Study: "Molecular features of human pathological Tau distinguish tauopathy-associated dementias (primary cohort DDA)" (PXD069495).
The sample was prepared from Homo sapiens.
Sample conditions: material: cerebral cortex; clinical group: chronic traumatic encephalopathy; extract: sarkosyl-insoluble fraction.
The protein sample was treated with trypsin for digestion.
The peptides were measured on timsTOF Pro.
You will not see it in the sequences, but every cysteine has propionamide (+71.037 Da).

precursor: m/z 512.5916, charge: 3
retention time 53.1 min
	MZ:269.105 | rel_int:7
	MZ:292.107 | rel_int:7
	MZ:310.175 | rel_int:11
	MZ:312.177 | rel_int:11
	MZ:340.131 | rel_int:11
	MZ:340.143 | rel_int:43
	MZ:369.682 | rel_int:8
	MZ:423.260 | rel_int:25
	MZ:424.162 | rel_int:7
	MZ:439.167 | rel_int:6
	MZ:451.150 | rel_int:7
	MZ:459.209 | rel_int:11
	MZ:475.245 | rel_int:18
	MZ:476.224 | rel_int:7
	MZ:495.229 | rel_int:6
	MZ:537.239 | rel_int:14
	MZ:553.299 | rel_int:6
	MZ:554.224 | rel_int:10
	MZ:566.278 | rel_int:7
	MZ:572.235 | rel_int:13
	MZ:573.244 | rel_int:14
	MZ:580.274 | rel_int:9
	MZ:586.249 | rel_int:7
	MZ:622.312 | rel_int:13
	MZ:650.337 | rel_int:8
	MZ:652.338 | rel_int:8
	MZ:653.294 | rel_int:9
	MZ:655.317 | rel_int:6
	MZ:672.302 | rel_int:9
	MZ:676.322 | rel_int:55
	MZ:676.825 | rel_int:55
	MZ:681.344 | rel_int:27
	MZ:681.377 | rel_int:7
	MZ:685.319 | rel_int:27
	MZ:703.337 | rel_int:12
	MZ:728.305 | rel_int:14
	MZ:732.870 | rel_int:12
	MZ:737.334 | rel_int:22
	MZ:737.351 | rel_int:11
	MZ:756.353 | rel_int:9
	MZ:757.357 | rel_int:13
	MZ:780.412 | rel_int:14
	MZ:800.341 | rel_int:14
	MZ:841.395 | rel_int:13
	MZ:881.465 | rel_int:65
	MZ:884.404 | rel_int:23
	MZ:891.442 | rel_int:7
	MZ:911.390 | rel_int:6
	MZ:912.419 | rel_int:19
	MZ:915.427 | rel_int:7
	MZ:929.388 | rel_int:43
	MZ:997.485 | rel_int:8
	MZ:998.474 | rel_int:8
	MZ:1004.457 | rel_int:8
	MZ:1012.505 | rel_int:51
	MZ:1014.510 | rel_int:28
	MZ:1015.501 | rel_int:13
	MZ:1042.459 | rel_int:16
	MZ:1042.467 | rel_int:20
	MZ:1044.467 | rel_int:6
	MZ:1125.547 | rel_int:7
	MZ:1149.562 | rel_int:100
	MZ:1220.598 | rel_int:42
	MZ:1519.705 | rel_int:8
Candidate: AIMAHMTVEEIYK (confidence 0.99)
Monoisotopic mass: 1534.7524 Da
Mass error: +0.4 ppm
Protein match: Flotillin-1 (FLOT1, O75955)
Protein positions: 110-122
Organism: Homo sapiens
Residues the ladder does not order: Y12-K13
Labelled peaks:
* 310.175 = y2
* 340.143 = int(MAH)
* 369.682 = b7-18^2
* 423.260 = y3
* 459.209 = int(TVEE)
* 566.278 = y9-18^2
* 676.322 = y11^2
* 676.825 = y11^2 isotope
* 681.344 = y5
* 732.870 = y12^2
* 756.353 = b7
* 780.412 = y6
* 881.465 = y7
* 1012.505 = y8
* 1149.562 = y9
* 1220.598 = y10